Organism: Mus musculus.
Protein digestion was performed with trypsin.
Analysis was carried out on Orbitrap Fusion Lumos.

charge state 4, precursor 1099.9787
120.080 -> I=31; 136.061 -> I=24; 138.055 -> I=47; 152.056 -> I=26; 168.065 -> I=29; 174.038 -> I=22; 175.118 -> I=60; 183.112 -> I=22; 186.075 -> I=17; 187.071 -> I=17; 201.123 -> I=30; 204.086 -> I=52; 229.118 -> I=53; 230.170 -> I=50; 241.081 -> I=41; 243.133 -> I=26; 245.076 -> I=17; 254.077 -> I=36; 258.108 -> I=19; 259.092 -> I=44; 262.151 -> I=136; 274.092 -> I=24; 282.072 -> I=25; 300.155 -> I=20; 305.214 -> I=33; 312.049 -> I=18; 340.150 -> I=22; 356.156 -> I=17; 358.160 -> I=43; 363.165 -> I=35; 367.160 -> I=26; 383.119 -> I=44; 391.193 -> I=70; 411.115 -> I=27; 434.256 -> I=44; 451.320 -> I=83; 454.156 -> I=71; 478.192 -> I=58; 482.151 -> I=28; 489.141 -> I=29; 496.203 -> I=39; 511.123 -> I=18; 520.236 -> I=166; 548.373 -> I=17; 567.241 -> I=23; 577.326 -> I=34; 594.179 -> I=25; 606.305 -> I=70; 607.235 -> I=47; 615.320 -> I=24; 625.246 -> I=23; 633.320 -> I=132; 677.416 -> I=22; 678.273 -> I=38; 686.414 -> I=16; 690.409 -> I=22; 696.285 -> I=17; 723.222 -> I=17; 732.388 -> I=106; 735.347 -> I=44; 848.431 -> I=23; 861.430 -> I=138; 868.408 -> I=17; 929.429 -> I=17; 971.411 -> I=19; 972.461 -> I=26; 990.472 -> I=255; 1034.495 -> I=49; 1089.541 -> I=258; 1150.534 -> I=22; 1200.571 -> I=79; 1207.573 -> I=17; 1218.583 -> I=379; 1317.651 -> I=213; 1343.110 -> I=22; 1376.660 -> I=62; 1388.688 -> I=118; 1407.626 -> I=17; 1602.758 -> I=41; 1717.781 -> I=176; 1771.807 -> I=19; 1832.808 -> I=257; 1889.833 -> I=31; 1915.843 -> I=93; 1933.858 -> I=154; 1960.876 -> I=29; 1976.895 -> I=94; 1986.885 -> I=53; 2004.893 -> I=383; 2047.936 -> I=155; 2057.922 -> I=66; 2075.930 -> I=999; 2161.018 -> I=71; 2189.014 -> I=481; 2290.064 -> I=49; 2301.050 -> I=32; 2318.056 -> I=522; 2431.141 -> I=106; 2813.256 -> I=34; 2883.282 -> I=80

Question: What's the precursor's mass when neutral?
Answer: From (m/z − 1.00728) × 4 we get 4395.886 Da.

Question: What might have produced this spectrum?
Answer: (+304.21)-EGDELGEGERPEDDTAAIELS(+79.97)S(+79.97)DEAVEVEEVIEESR [fairly high]

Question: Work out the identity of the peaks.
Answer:
* 175.118 = y1
* 187.071 = int GE
* 201.123 = int VE-CO
* 229.118 = int VE
* 241.081 = int EE-H2O
* 243.133 = int EL
* 245.076 = int DE
* 259.092 = int EE
* 262.151 = y2
* 300.155 = int ELG
* 305.214 = cleaved tag
* 340.150 = int DEL-H2O
* 358.160 = int DEL
* 391.193 = y3
* 434.256 = b1
* 520.236 = y4
* 606.305 = b3
* 633.320 = y5
* 732.388 = y6
* 735.347 = b4
* 848.431 = b5
* 861.430 = y7
* 972.461 = y8-H2O
* 990.472 = y8
* 1034.495 = b7
* 1089.541 = y9
* 1150.534 = b19-H2O²⁺
* 1200.571 = y10-H2O
* 1218.583 = y10
* 1317.651 = y11
* 1376.660 = b10
* 1388.688 = y12
* 1602.758 = b12
* 1717.781 = b13
* 1832.808 = b14
* 1915.843 = b15-H2O
* 1933.858 = b15
* 1976.895 = a16
* 1986.885 = b16-H2O
* 2004.893 = b16
* 2047.936 = a17
* 2057.922 = b17-H2O
* 2075.930 = b17
* 2161.018 = a18
* 2189.014 = b18
* 2290.064 = a19
* 2318.056 = b19
* 2431.141 = b20

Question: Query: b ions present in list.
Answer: b1, b3, b4, b5, b7, b10, b12, b13, b14, b15, b16, b17, b18, b19 and b20.